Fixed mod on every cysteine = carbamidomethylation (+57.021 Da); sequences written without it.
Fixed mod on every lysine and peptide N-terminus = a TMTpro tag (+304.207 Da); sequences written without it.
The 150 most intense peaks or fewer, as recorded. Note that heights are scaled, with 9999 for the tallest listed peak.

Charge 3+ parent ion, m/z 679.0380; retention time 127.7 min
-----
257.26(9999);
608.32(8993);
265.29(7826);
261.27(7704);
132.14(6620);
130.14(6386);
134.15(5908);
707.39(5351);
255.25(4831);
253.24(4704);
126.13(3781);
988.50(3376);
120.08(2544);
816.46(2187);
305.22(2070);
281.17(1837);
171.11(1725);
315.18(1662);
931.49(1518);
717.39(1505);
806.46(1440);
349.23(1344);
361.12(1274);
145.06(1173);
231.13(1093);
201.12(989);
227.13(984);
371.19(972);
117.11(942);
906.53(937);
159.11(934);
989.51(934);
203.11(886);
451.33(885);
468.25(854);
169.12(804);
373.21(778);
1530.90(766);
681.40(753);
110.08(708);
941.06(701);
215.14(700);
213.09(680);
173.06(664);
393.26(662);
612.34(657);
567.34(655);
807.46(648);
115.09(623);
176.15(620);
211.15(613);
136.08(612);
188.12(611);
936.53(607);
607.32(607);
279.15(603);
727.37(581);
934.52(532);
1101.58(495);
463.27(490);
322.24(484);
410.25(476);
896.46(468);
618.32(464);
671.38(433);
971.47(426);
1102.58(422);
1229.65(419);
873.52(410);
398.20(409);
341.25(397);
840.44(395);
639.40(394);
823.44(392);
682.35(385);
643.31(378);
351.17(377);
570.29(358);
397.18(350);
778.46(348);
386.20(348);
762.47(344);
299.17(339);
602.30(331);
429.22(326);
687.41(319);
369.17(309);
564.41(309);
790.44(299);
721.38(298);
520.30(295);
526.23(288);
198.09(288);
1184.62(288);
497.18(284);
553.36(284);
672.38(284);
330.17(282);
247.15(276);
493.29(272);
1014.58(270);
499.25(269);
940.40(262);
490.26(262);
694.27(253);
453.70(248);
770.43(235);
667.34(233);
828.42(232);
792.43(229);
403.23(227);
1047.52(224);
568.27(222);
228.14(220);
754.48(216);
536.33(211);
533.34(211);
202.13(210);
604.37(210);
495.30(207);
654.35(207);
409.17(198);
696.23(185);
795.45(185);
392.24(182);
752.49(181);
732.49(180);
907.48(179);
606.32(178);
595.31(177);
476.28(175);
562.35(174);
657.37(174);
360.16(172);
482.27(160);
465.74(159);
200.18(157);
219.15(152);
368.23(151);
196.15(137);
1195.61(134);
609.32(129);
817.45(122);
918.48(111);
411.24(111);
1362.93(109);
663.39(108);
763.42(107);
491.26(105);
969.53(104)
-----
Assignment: STDVVQLGDVVQSVER [confident]
Modifications: only the fixed ones
Elemental formula: C80[13C]7H148N22[15N]2O31
Calculated mass: 2034.0918 Da
Precursor mass error: +0.2 ppm
Bonds covered: 13 of 15
Neutral mass: 2034.092 Da
Ion assignments: 403.23 (y3), 490.26 (y4), 618.32 (y5), 717.39 (y6), 816.46 (y7), 931.49 (y8), 988.50 (y9), 1101.58 (y10), 1229.65 (y11), 392.24 (b1), 493.29 (b2), 608.32 (b3), 707.39 (b4), 806.46 (b5), 934.52 (b6), 386.20 (y3-NH3), 971.47 (y9-NH3), 606.32 (y11-H2O(2+)), 778.46 (a5), 371.19 (internal-GDVV), 305.22 (tag ion), 126.13 (reporter), 130.14 (reporter), 132.14 (reporter), 134.15 (reporter), 491.26 (y4 13C), 609.32 (b3 13C), 807.46 (b5 13C), 989.51 (y9 13C), 1102.58 (y10 13C)

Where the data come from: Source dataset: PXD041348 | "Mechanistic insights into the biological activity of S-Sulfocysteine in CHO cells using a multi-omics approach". The sample analysed here came from Cricetulus griseus. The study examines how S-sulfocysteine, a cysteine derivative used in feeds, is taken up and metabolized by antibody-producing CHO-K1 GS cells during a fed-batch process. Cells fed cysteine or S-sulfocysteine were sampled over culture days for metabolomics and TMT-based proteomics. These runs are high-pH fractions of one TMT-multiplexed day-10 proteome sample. Conditions of this sample: run type: fraction series; strain: CHO-K1 GS; material: cells; extract: tryptic peptides, high pH reversed-phase fraction; fraction: fraction 2. Digestion enzyme: trypsin. Acquired on timsTOF Pro.